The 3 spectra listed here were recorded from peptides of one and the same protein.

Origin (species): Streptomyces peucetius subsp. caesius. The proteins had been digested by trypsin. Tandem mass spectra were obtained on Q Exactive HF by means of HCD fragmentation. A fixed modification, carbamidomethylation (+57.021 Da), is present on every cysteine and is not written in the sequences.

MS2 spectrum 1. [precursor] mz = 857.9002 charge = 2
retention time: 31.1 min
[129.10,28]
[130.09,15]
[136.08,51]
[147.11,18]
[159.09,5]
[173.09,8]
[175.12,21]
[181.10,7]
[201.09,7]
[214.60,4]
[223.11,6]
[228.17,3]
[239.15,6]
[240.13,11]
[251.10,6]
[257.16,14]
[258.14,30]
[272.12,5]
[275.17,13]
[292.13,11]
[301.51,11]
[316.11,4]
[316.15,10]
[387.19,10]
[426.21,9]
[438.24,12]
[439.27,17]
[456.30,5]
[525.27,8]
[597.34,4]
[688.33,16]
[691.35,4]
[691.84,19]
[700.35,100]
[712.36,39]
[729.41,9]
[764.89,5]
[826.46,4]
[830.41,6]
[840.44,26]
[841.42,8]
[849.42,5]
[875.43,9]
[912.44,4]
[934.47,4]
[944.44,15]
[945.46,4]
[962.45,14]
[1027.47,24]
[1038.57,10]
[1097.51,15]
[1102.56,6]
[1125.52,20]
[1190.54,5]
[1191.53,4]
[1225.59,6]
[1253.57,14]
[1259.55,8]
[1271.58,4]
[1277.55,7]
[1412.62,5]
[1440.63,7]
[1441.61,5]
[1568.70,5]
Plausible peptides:
1) AEDPRETLDYSYQK, firm, 99%
Ion assignments: 129.10 -> y1-H2O; 130.09 -> y1-NH3; 136.08 -> imm. Y; 147.11 -> y1; 173.09 -> a2; 201.09 -> b2; 223.11 -> int. YS-CO; 251.10 -> int. YS; 257.16 -> y2-H2O; 258.14 -> y2-NH3; 275.17 -> y2; 292.13 -> int. YQ; 316.11 -> b3; 438.24 -> y3; 525.27 -> y4; 597.34 -> int. PRETL; 688.33 -> y5; 691.35 -> y11-H2O^2; 691.84 -> y11-NH3^2; 700.35 -> y11^2; 712.36 -> int. PRETLD; 912.44 -> b8; 1027.47 -> b9; 1190.54 -> b10; 1259.55 -> b11-H2O; 1277.55 -> b11; 1440.63 -> b12; 1568.70 -> b13

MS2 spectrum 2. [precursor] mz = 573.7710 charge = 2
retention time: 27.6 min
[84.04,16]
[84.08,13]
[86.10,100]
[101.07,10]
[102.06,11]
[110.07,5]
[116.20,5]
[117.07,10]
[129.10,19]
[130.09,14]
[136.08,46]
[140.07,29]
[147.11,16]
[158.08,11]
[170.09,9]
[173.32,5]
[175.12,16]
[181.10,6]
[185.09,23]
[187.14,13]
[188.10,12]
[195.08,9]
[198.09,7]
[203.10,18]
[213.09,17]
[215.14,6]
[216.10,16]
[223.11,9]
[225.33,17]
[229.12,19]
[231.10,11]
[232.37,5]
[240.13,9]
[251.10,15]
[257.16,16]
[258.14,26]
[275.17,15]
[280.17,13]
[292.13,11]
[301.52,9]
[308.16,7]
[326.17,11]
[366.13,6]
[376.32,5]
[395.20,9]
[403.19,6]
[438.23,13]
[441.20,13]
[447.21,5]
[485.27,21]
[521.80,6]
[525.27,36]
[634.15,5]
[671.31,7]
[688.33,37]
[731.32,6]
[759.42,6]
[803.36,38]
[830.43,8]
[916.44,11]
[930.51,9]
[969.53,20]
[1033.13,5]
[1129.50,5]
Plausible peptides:
1) ETLDYSYQK, firm, 99%
Ion assignments: 84.04 -> imm. E-H2O; 84.08 -> imm. K-NH3; 86.10 -> imm. L/I; 101.07 -> imm. Q; 102.06 -> a1; 129.10 -> y1-H2O; 130.09 -> y1-NH3; 136.08 -> imm. Y; 147.11 -> y1; 187.14 -> int. TL-CO; 203.10 -> a2; 213.09 -> b2-H2O; 215.14 -> int. TL; 223.11 -> int. YS-CO; 229.12 -> int. LD; 231.10 -> b2; 251.10 -> int. YS; 257.16 -> y2-H2O; 258.14 -> y2-NH3; 275.17 -> y2; 292.13 -> int. YQ; 326.17 -> b3-H2O; 366.13 -> int. DYS; 438.23 -> y3; 441.20 -> b4-H2O; 525.27 -> y4; 671.31 -> y5-NH3; 688.33 -> y5; 803.36 -> y6; 916.44 -> y7

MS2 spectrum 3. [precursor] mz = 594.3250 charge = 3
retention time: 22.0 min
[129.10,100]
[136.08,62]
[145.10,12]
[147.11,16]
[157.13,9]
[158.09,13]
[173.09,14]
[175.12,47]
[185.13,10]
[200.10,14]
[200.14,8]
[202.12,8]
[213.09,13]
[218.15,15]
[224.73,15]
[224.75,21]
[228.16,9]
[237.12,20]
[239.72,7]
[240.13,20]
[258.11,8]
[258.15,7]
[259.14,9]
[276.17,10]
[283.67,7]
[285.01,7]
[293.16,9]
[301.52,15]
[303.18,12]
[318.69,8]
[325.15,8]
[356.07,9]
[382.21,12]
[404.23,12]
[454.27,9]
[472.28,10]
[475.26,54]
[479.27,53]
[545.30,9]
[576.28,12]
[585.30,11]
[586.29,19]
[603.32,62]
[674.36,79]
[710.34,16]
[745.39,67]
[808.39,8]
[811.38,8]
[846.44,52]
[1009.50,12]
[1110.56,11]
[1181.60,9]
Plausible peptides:
1) KETIKATYTAAQAQTR, firm, 99%
Ion assignments: 136.08 -> imm. Y; 145.10 -> int. AT-CO; 158.09 -> y1-NH3; 173.09 -> int. AT; 175.12 -> y1; 200.10 -> int. AQ; 200.14 -> int. KA; 240.13 -> b2-H2O; 258.15 -> b2; 259.14 -> y2-NH3; 276.17 -> y2; 293.16 -> y5-H2O^2; 404.23 -> y3; 454.27 -> b4-H2O; 472.28 -> b4; 475.26 -> y4; 545.30 -> b10-H2O^2; 585.30 -> y5-H2O; 586.29 -> y5-NH3; 603.32 -> y5; 674.36 -> y6; 745.39 -> y7; 846.44 -> y8; 1009.50 -> y9; 1110.56 -> y10; 1181.60 -> y11

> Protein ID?
PspA/IM30 family protein (OGH68_09520, A0ABY6I4D9).

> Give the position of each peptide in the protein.
AEDPRETLDYSYQK (19-32), ETLDYSYQK (24-32), KETIKATYTAAQAQTR (133-148).

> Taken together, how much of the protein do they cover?
Coverage by residue: 30 of 261 (11%).